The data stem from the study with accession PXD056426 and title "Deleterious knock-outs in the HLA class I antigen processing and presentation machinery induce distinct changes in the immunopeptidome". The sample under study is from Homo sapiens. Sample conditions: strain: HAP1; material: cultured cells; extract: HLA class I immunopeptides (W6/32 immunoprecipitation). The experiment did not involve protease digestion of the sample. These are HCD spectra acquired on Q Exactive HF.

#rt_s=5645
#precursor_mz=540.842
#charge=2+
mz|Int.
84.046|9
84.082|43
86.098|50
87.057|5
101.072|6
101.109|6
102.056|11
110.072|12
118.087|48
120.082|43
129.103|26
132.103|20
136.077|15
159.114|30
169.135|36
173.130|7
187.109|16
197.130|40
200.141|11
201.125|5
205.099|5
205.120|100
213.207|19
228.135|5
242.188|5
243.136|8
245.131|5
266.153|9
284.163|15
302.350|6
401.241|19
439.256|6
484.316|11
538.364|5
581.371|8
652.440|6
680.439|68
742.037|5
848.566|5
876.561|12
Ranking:
#1 KLLEPVPVSV, very high
Chemical formula: C51H89N11O14; Matched intensity: 70%; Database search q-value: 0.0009; Species: Homo sapiens; Measured neutral mass: 1079.669 Da
Ions assigned: y1 (118.087); y2 (205.120); y4 (401.241); b2 (242.188); b4 (484.316); b5 (581.371); b6 (680.439); b8 (876.561); y2-H2O (187.109); a1 (101.109); a6 (652.440); a8 (848.566); int PV-CO (169.135); int PV (197.130); int LE (243.136); int PVS-H2O (266.153); int PVS (284.163); int LEPV (439.256); imm E-H2O (84.046); imm K-NH3 (84.082); imm L/I (86.098); imm E (102.056)